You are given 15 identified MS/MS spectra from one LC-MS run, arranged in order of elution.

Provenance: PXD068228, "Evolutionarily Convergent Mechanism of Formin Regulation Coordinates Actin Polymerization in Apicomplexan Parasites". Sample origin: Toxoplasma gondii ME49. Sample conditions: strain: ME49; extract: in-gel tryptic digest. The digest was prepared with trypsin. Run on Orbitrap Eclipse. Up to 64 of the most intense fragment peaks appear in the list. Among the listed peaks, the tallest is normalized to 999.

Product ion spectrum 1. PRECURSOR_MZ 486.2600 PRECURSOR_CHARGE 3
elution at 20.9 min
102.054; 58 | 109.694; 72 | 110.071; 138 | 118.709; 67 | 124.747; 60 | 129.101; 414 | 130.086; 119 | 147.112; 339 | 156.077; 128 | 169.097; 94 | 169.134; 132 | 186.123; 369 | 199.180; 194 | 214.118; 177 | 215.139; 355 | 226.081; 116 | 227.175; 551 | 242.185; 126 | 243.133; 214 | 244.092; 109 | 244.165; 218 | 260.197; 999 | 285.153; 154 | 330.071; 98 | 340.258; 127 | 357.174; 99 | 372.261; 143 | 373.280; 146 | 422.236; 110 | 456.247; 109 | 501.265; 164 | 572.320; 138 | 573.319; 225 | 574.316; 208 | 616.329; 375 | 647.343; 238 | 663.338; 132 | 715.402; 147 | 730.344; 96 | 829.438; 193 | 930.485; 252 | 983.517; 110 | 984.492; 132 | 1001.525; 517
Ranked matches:
1. IENVATNVEDKPK, probability 99%
Formula: C62H105N17O23 | Calculated monoisotopic mass: 1455.7569 Da | Intensity explained: 56% | Bonds covered: 10 of 12 | Precursor neutral mass: 1455.758 Da
Annotation: {"102.05": "imm. E", "129.10": "y1-H2O", "130.09": "y1-NH3", "147.11": "y1", "186.12": "internal NV-CO", "214.12": "internal NV", "215.14": "a2", "226.08": "internal EN-H2O", "243.13": "b2", "244.09": "internal EN", "244.17": "y2", "285.15": "internal NVA", "357.17": "b3", "372.26": "y3", "456.25": "b4", "501.27": "y9^2", "616.33": "y5", "663.34": "y12-H2O^2", "715.40": "y6", "829.44": "y7", "930.49": "y8", "983.52": "y9-H2O", "984.49": "y9-NH3", "1001.53": "y9"}

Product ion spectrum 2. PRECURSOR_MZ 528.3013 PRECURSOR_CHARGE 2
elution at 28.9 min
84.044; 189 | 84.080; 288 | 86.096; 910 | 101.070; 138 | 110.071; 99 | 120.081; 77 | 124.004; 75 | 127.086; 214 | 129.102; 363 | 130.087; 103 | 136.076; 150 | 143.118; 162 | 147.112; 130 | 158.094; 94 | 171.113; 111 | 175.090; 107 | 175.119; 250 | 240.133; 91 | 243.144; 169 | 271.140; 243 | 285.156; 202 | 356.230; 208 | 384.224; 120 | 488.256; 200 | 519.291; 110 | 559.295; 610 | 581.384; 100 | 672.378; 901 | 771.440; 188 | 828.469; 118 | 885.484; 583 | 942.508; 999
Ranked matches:
1. IGGGVLANAQR, probability 99%
Formula: C44H78N16O14 | Calculated monoisotopic mass: 1054.5883 Da | Intensity explained: 76% | Bonds covered: 8 of 10 | Precursor neutral mass: 1054.588 Da
Annotation: {"84.04": "imm. Q-NH3", "86.10": "imm. L/I", "101.07": "imm. Q", "143.12": "a2", "158.09": "y1-NH3", "171.11": "b2", "175.12": "y1", "271.14": "internal GGGV", "285.16": "b4", "356.23": "a5", "384.22": "b5", "488.26": "y4", "519.29": "precursor-H2O^2", "559.30": "y5", "672.38": "y6", "771.44": "y7", "828.47": "y8", "885.48": "y9", "942.51": "y10"}

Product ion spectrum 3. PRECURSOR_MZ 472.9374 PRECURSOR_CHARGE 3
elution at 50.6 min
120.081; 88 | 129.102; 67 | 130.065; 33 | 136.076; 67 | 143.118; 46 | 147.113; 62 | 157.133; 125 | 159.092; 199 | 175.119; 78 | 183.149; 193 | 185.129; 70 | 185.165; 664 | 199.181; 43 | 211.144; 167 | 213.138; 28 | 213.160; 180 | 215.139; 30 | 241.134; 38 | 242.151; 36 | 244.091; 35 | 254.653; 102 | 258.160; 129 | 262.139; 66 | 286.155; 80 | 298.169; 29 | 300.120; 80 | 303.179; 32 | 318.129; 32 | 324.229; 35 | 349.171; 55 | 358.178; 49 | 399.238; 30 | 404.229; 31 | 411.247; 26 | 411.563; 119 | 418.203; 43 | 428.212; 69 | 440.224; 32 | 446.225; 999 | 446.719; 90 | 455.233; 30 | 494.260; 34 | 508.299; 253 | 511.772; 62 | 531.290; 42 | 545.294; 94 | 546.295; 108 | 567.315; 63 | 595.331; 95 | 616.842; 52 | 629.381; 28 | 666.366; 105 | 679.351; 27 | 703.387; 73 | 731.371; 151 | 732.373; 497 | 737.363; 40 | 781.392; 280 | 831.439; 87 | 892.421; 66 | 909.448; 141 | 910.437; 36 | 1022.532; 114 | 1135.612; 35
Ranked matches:
1. IAPLLQDASPHVR, probability 99%
Formula: C63H105N19O18 | Calculated monoisotopic mass: 1415.7885 Da | Intensity explained: 44% | Bonds covered: 10 of 12 | Precursor neutral mass: 1415.790 Da
Annotation: {"157.13": "a2", "175.12": "y1", "185.13": "b2", "254.65": "y4^2", "298.17": "y5^2", "324.23": "internal PLL", "411.25": "y3", "411.56": "y11^3", "428.21": "internal LQDA", "446.23": "y8-H2O^2", "446.72": "y8-NH3^2", "455.23": "y8^2", "508.30": "y4", "511.77": "y9^2", "567.32": "internal PLLQD", "595.33": "y5", "616.84": "y11^2", "666.37": "y6", "781.39": "y7", "892.42": "y8-NH3", "909.45": "y8", "1022.53": "y9", "1135.61": "y10"}

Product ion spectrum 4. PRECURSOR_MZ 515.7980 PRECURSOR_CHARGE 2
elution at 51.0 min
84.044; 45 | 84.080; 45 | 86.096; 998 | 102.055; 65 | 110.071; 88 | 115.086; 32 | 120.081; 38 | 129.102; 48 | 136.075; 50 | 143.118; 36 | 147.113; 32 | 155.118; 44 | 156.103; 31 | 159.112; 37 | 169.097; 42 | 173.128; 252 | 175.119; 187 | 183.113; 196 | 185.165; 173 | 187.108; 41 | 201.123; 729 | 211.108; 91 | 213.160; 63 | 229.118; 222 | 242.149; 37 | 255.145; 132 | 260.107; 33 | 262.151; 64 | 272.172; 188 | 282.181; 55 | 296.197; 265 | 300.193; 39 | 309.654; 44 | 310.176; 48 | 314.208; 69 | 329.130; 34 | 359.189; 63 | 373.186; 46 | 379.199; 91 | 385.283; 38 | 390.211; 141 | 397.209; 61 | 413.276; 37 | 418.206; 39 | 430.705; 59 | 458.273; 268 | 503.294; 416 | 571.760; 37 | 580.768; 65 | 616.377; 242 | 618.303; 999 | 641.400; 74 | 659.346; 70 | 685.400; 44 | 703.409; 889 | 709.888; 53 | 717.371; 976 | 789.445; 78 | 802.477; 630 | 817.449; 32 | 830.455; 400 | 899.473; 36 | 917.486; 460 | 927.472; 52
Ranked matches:
1. EVVSLLQSR, probability 99%
Formula: C44H79N13O15 | Calculated monoisotopic mass: 1029.5819 Da | Intensity explained: 47% | Bonds covered: 7 of 8 | Precursor neutral mass: 1029.581 Da
Annotation: {"84.04": "imm. E-H2O", "86.10": "imm. L/I", "102.06": "a1", "159.11": "internal VS-CO", "169.10": "internal VS-H2O", "175.12": "y1", "187.11": "internal VS", "201.12": "a2", "211.11": "b2-H2O", "229.12": "b2", "242.15": "internal LQ", "262.15": "y2", "300.19": "a3", "310.18": "b3-H2O", "373.19": "y3-NH3", "390.21": "y3", "397.21": "b4-H2O", "503.29": "y4", "616.38": "y5", "685.40": "y6-H2O", "703.41": "y6", "802.48": "y7"}
Another precursor seems to contribute: LSIVC(cam)SVPR, 2+, precursor 515.79. Ions: y2 272.17, b3 314.21, b4 413.28, y4 458.27, y5 618.30, y6 717.37, y7 830.46, y8 917.49

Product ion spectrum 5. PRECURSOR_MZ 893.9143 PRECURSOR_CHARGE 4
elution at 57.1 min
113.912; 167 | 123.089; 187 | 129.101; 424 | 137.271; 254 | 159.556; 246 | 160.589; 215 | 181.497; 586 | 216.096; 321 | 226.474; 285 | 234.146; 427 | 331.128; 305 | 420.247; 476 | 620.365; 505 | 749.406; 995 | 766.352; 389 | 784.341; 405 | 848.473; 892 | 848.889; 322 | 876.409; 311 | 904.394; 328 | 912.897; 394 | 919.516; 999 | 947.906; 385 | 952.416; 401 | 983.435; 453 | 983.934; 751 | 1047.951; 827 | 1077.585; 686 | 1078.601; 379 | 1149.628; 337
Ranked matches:
1. KTGTAFC(cam)GEKGEEGNEQAAESQDASAAVESLSVSK, probability 90%
Formula: C145H234N42O61S | Calculated monoisotopic mass: 3571.6220 Da | Intensity explained: 65% | Bonds covered: 12 of 34 | Precursor neutral mass: 3571.628 Da
Annotation: {"129.10": "y1-H2O", "234.15": "y2", "331.13": "internal SQD", "420.25": "y4", "620.37": "y6", "749.41": "y7", "766.35": "b7", "848.47": "y8", "919.52": "y9", "947.91": "b18^2", "952.42": "b9", "983.44": "b19^2", "983.93": "b19^2 M+1", "1047.95": "b20^2", "1077.59": "y11"}

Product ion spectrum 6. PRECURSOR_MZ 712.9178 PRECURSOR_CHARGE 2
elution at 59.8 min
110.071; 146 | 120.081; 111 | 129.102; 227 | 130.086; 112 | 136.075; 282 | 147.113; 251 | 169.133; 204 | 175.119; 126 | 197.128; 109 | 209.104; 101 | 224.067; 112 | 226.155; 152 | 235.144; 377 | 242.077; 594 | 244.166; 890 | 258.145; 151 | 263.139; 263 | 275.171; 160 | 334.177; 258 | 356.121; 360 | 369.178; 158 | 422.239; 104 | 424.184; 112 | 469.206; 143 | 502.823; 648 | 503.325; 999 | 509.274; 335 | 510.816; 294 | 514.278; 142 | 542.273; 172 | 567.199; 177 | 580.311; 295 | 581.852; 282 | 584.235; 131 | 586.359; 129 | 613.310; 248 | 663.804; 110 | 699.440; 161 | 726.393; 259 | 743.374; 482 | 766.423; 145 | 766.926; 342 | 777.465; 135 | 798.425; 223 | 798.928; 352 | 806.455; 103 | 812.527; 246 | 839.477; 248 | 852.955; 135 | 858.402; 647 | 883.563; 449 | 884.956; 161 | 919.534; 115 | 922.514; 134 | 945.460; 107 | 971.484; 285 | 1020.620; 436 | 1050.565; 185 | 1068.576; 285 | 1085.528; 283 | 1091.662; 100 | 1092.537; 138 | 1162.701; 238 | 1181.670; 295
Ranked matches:
1. YVAAHALLTQLPK, probability 99%
Formula: C67H109N17O17 | Calculated monoisotopic mass: 1423.8187 Da | Intensity explained: 46% | Bonds covered: 10 of 12 | Precursor neutral mass: 1423.821 Da
Annotation: {"110.07": "imm. H", "129.10": "y1-H2O", "130.09": "y1-NH3", "136.08": "imm. Y", "147.11": "y1", "209.10": "internal AH", "226.16": "y2-H2O", "235.14": "a2", "244.17": "y2", "263.14": "b2", "334.18": "b3", "510.82": "y9^2", "514.28": "a5", "542.27": "b5", "581.85": "y11^2", "586.36": "y5", "613.31": "b6", "699.44": "y6", "726.39": "b7", "812.53": "y7", "839.48": "b8", "883.56": "y8", "922.51": "b9-H2O", "1020.62": "y9", "1050.57": "b10-H2O", "1068.58": "b10", "1091.66": "y10", "1162.70": "y11", "1181.67": "b11"}

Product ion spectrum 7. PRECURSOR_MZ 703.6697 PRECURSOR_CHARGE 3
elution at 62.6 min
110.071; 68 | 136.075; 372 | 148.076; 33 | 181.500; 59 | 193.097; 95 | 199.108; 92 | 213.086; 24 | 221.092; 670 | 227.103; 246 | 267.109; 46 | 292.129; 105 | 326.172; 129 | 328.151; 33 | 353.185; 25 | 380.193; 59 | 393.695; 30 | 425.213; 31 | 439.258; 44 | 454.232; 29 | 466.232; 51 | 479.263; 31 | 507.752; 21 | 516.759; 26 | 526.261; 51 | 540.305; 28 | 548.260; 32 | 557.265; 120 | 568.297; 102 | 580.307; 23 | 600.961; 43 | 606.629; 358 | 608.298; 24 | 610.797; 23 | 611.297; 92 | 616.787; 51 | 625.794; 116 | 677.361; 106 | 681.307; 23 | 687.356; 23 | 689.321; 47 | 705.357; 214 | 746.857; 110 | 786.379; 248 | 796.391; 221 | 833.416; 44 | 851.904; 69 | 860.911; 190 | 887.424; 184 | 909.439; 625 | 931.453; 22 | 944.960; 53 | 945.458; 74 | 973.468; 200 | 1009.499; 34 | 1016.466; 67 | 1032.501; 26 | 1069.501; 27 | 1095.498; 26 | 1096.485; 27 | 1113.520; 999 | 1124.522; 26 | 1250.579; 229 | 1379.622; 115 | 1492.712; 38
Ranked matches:
1. YGAPEVLEHPETPYTYSR, probability 99%
Formula: C96H137N23O31 | Calculated monoisotopic mass: 2107.9851 Da | Intensity explained: 89% | Bonds covered: 15 of 17 | Precursor neutral mass: 2107.987 Da
Annotation: {"110.07": "imm. H", "136.08": "imm. Y", "193.10": "a2", "199.11": "internal TP", "221.09": "b2", "227.10": "internal PE", "267.11": "internal EH", "292.13": "b3", "326.17": "internal PEV", "328.15": "internal PET", "380.19": "internal LEH", "393.70": "y6^2", "425.21": "y3", "439.26": "internal PEVL", "479.26": "internal VLEH", "526.26": "y4", "548.26": "y9-H2O^2", "557.27": "y9^2", "568.30": "internal PEVLE", "606.63": "y15^3", "616.79": "y10-H2O^2", "625.79": "y10^2", "681.31": "y11-H2O^2", "689.32": "y5", "705.36": "internal PEVLEH", "746.86": "y12^2", "786.38": "y6", "796.39": "y13^2", "851.90": "y14-H2O^2", "860.91": "y14^2", "887.42": "y7", "909.44": "y15^2", "944.96": "y16^2", "945.46": "y16^2 M+1", "973.47": "y17^2", "1016.47": "y8", "1096.49": "y9-NH3", "1113.52": "y9", "1250.58": "y10", "1379.62": "y11", "1492.71": "y12"}

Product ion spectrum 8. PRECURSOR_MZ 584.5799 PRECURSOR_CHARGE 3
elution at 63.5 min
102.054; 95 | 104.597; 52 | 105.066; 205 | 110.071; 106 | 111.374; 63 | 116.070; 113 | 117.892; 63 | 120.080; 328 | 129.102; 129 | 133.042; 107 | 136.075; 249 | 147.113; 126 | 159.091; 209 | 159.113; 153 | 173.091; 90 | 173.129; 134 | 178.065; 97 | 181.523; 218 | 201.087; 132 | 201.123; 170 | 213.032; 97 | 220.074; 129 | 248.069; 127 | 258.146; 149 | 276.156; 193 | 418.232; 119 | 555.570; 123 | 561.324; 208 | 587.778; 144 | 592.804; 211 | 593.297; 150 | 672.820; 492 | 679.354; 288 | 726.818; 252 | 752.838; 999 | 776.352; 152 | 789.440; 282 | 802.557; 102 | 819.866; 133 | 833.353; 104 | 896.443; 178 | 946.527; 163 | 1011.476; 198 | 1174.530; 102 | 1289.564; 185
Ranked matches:
1. SC(cam)C(cam)C(cam)WYRPYFPR, probability 90%
Formula: C78H106N22O19S3 | Calculated monoisotopic mass: 1750.7167 Da | Intensity explained: 42% | Bonds covered: 6 of 11 | Precursor neutral mass: 1750.718 Da
Annotation: {"120.08": "imm. F", "133.04": "imm. C(cam)", "136.08": "imm. Y", "159.09": "imm. W", "220.07": "a2", "248.07": "b2", "418.23": "y6^2", "555.57": "y11^3", "592.80": "y8^2", "672.82": "y9^2", "679.35": "y5", "752.84": "y10^2"}

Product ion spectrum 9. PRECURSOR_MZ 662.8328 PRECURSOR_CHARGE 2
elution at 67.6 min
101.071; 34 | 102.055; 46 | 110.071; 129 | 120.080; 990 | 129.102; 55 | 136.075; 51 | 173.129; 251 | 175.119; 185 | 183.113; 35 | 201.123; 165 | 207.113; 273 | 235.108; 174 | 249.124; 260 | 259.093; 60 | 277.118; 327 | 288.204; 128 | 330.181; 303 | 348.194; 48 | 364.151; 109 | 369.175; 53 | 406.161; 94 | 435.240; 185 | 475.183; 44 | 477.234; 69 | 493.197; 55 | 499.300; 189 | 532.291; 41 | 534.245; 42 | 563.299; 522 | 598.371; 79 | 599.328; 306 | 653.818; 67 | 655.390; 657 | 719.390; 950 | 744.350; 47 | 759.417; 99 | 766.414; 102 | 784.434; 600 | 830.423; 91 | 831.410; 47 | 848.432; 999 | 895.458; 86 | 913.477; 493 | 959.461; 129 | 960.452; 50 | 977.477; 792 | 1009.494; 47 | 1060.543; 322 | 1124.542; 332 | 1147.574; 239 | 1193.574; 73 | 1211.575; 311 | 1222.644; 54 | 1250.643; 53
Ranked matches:
1. LSFEEGVQM(ox)LR, probability 99%
Formula: C57H93N15O19S | Calculated monoisotopic mass: 1323.6493 Da | Intensity explained: 90% | Bonds covered: 9 of 10 | Precursor neutral mass: 1323.651 Da
Annotation: {"101.07": "imm. Q", "102.06": "imm. E", "120.08": "imm. F", "173.13": "a2", "175.12": "y1", "183.11": "b2-H2O", "201.12": "b2", "207.11": "internal SF-CO", "235.11": "internal SF", "249.12": "internal FE-CO", "259.09": "internal EE", "277.12": "internal FE", "288.20": "y2", "330.18": "b3-H2O", "348.19": "b3", "364.15": "internal SFE", "406.16": "internal FEE", "435.24": "y3", "477.23": "b4", "493.20": "internal SFEE", "499.30": "y4-CH4SO", "563.30": "y4", "598.37": "y5-CH4SO", "655.39": "y6-CH4SO", "719.39": "y6", "744.35": "b7-H2O", "784.43": "y7-CH4SO", "830.42": "y7-H2O", "831.41": "y7-NH3", "848.43": "y7", "913.48": "y8-CH4SO", "959.46": "y8-H2O", "960.45": "y8-NH3", "977.48": "y8", "1060.54": "y9-CH4SO", "1124.54": "y9", "1147.57": "y10-CH4SO", "1193.57": "y10-H2O", "1211.58": "y10"}

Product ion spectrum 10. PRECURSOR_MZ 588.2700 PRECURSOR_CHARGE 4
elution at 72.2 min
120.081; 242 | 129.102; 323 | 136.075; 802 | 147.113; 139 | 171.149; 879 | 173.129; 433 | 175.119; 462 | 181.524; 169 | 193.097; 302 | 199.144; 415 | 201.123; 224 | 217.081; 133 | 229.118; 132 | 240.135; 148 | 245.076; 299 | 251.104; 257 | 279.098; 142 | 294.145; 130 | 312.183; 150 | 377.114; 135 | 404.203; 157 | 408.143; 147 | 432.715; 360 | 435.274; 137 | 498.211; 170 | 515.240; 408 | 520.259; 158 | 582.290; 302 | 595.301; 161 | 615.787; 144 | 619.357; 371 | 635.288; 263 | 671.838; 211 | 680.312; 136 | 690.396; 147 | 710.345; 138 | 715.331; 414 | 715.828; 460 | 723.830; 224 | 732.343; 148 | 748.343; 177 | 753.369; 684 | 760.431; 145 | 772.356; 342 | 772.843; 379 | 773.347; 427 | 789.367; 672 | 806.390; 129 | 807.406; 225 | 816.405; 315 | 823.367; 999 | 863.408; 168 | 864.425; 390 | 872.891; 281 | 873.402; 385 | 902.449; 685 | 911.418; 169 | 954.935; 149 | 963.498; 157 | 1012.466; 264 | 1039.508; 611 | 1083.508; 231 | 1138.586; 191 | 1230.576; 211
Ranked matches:
1. VVEDYVTDC(cam)MVHLGYQEHR, probability 99%
Formula: C101H152N28O33S2 | Calculated monoisotopic mass: 2349.0518 Da | Intensity explained: 55% | Bonds covered: 12 of 18 | Precursor neutral mass: 2349.051 Da
Annotation: {"136.08": "imm. Y", "171.15": "a2", "173.13": "internal VT-CO", "175.12": "y1", "199.14": "b2", "201.12": "internal VT", "217.08": "internal TD", "229.12": "internal VE", "245.08": "internal ED", "251.10": "internal DY-CO", "279.10": "internal DY", "312.18": "y2", "377.11": "internal TDC(cam)", "408.14": "internal EDY", "520.26": "y8^2", "715.33": "y11^2", "715.83": "y11^2 M+1", "732.34": "y5", "772.36": "b13-H2O^2", "772.84": "y12^2", "773.35": "y12^2 M+1", "789.37": "y6", "806.39": "b7", "823.37": "y13^2", "872.89": "y14^2", "902.45": "y7", "1039.51": "y8", "1138.59": "y9"}
Another precursor seems to contribute: GYPSEFATYLHYC(cam)R, 3+, precursor 588.60. Ions: y3 498.21, y6 911.42, y7 1012.47, y8 1083.51, y9 1230.58

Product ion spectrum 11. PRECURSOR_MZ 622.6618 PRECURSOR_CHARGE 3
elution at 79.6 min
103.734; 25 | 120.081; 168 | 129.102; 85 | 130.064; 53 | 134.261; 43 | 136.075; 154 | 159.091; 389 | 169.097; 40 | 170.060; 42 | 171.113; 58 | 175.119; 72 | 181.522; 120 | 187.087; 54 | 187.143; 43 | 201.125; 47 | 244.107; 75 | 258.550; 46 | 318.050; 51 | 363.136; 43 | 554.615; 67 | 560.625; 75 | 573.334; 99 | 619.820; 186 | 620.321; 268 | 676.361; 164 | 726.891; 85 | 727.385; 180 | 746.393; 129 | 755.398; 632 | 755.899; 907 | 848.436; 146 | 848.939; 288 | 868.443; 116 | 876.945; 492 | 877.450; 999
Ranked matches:
1. IGWGTIYNTMRPTISR, probability 99%
Formula: C83H132N24O23S | Calculated monoisotopic mass: 1864.9618 Da | Intensity explained: 81% | Bonds covered: 8 of 15 | Precursor neutral mass: 1864.964 Da
Annotation: {"136.08": "imm. Y", "159.09": "imm. W", "171.11": "b2", "175.12": "y1", "201.13": "internal IS", "244.11": "internal GW", "573.33": "y5", "619.82": "y10^2", "620.32": "y10^2 M+1", "676.36": "y11^2", "726.89": "y12^2", "746.39": "y13-H2O^2", "755.40": "y13^2", "755.90": "y13^2 M+1", "848.44": "y14^2", "848.94": "y14^2 M+1", "876.95": "y15^2", "877.45": "y15^2 M+1"}

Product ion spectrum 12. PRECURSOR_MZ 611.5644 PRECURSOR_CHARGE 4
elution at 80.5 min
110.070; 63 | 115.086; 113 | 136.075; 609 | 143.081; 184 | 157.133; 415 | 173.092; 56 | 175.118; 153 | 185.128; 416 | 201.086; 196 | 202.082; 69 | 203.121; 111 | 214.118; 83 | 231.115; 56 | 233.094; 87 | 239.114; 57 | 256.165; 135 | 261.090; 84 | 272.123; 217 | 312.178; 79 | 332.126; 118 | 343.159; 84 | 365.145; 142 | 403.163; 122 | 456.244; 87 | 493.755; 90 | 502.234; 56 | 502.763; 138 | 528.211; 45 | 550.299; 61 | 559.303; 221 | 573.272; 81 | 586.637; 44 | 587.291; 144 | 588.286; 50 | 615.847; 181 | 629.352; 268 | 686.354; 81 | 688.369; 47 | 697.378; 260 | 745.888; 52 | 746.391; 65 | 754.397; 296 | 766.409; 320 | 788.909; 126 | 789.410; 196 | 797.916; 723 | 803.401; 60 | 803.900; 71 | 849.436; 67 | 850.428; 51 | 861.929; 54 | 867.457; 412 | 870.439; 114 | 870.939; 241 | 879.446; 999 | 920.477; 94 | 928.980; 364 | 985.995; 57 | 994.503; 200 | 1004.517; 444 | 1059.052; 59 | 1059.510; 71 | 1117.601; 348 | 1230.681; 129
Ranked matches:
1. LAAAEMVYSNYILHTHGFLHR, probability 99%
Formula: C112H167N31O29S | Calculated monoisotopic mass: 2442.2267 Da | Intensity explained: 93% | Bonds covered: 16 of 20 | Precursor neutral mass: 2442.228 Da
Annotation: {"110.07": "imm. H", "115.09": "internal AA-CO", "136.08": "imm. Y", "143.08": "internal AA", "157.13": "a2", "173.09": "internal AE-CO", "175.12": "y1", "185.13": "b2", "201.09": "internal AE", "202.08": "internal SN", "203.12": "internal MV-CO", "214.12": "internal AAA", "231.12": "internal MV", "233.09": "internal EM-CO", "239.11": "internal HT", "256.17": "b3", "261.09": "internal EM", "272.12": "internal AAE", "312.18": "y2", "332.13": "internal AEM", "343.16": "internal AAAE", "365.15": "internal YSN", "403.16": "internal AAEM", "456.24": "b5", "493.76": "y8-H2O^2", "502.76": "y8^2", "528.21": "internal YSNY", "550.30": "y9-H2O^2", "559.30": "y9^2", "586.64": "y14^3", "587.29": "b6", "615.85": "y10^2", "629.35": "y5", "686.35": "b7", "688.37": "y11-H2O^2", "697.38": "y11^2", "745.89": "y12-NH3^2", "746.39": "y12-NH3^2 M+1", "754.40": "y12^2", "766.41": "y6", "789.41": "y13-NH3^2", "797.92": "y13^2", "850.43": "y7-NH3", "867.46": "y7", "870.44": "y14-H2O^2", "870.94": "y14-NH3^2", "879.45": "y14^2", "928.98": "y15^2", "986.00": "y16-NH3^2", "994.50": "y16^2", "1004.52": "y8", "1117.60": "y9", "1230.68": "y10"}

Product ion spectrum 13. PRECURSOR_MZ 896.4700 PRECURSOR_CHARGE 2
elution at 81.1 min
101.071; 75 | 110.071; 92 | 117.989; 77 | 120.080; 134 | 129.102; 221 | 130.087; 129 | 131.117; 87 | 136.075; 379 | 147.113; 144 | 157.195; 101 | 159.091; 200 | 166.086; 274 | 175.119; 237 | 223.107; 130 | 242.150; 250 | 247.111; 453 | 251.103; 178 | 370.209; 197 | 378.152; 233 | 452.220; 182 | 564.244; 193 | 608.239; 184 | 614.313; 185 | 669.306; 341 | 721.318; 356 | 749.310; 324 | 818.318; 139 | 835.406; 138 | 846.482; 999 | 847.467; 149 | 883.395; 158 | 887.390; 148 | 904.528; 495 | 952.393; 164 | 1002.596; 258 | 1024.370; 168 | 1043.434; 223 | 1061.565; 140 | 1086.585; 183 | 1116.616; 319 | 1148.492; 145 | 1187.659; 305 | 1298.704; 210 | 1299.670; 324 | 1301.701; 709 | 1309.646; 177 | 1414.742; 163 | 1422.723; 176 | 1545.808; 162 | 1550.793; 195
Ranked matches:
1. VM(ox)MINANGVPIALYNR, probability 99%
Formula: C78H130N22O22S2 | Calculated monoisotopic mass: 1790.9171 Da | Intensity explained: 33% | Bonds covered: 7 of 15 | Precursor neutral mass: 1790.925 Da
Annotation: {"136.08": "imm. Y", "175.12": "y1", "247.11": "b2", "378.15": "b3", "846.48": "y7", "1116.62": "y10", "1187.66": "y11", "1301.70": "y12", "1545.81": "y14"}

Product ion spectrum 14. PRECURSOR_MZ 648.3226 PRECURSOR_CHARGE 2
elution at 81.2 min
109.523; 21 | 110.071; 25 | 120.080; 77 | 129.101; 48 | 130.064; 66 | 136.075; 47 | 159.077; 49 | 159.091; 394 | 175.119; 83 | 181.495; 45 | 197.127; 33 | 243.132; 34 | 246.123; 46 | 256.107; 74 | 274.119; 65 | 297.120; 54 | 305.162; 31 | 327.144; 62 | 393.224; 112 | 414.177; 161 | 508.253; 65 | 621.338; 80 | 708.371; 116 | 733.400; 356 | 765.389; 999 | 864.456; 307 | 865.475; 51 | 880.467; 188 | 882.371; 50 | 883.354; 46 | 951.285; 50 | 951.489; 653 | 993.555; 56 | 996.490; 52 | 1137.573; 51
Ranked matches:
1. ASWSVGSLDAFR, probability 99%
Formula: C58H86N16O18 | Calculated monoisotopic mass: 1294.6306 Da | Intensity explained: 74% | Bonds covered: 9 of 11 | Precursor neutral mass: 1294.631 Da
Annotation: {"120.08": "imm. F", "159.08": "b2", "159.09": "imm. W", "175.12": "y1", "246.12": "internal SW-CO", "256.11": "internal SW-H2O", "274.12": "internal SW", "305.16": "y2-NH3", "327.14": "b3-H2O", "393.22": "y3", "414.18": "b4-H2O", "508.25": "y4", "621.34": "y5", "708.37": "y6", "765.39": "y7", "864.46": "y8", "951.49": "y9", "1137.57": "y10"}

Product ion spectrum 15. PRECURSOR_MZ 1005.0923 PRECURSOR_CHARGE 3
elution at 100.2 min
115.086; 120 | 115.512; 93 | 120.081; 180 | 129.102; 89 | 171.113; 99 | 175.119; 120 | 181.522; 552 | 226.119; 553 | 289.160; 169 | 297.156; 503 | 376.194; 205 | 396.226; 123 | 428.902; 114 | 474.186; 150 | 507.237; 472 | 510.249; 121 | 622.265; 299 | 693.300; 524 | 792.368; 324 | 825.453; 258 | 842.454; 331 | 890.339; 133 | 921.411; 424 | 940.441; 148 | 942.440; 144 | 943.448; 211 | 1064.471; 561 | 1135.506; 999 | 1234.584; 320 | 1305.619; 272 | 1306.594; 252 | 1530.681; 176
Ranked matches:
1. GDTEAQSGTGDDSDFPQGVVEEVADMSGGR, probability 90%
Formula: C120H185N35O54S | Calculated monoisotopic mass: 3012.2527 Da | Intensity explained: 36% | Bonds covered: 11 of 29 | Precursor neutral mass: 3012.255 Da
Annotation: {"120.08": "imm. F", "175.12": "y1", "289.16": "y3", "376.19": "y4", "474.19": "b5", "507.24": "y5", "622.27": "y6", "693.30": "y7", "792.37": "y8", "921.41": "y9", "940.44": "y18^2", "1305.62": "y13"}